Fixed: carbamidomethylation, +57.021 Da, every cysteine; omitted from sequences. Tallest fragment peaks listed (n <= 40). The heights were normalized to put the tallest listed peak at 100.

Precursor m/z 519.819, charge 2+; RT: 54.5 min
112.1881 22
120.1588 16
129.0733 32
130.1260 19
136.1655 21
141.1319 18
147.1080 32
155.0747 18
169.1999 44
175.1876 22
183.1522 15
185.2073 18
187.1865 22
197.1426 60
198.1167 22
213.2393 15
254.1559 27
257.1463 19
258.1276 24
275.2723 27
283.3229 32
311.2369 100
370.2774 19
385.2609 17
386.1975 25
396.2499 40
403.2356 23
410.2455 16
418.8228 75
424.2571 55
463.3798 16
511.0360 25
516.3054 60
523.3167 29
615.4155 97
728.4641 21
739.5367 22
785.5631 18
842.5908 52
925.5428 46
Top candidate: (+26)-LGGGIVLQQK [possible, 60%]
Precursor neutral mass: 1037.623 Da
Peaks accounted for:
m/z 147.1080: y1
m/z 403.2356: y3
m/z 516.3054: y4
m/z 728.4641: y6
m/z 254.1559: b3
m/z 424.2571: b5
m/z 523.3167: b6
m/z 386.1975: y3-NH3

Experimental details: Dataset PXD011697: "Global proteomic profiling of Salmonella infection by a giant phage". This sample is of Salmonella phage SPN3US origin. Experimental condition: material: cells; medium: M9CA medium with glucose. Protease for the digest: trypsin. Recorded on Orbitrap Fusion Lumos.